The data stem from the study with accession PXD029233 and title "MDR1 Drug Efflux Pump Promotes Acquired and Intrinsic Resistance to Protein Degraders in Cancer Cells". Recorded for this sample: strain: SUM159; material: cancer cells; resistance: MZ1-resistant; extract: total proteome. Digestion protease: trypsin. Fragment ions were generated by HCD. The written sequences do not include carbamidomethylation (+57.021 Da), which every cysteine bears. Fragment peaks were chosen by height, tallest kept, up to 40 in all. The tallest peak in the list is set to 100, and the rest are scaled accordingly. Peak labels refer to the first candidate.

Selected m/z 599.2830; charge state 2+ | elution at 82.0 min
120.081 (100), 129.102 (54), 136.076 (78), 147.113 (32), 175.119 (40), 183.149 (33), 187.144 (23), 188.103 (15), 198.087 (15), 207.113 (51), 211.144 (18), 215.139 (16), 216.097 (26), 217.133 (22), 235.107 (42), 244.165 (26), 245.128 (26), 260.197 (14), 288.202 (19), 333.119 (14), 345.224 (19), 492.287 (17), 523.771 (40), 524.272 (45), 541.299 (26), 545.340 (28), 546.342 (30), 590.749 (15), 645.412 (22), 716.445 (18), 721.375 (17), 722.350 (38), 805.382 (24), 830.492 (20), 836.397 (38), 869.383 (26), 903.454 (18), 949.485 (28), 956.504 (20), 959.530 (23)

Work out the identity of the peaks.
{"175.119": "y1+ +R", "345.224": "y3+ +IG", "722.350": "y6+ +FDD", "869.383": "y7+ +M[+15.9949]", "216.097": "b2+ +NT", "805.382": "y7-CH4SO+", "198.087": "b2-H2O+", "188.103": "a2+", "120.081": "F immonium"}

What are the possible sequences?
NTIM[+15.9949]FDDIGR (0.99)

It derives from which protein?
Ubiquitin-like domain-containing CTD phosphatase 1 (UBLCP1, Q8WVY7), residues 247 to 256.

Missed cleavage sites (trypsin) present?
None.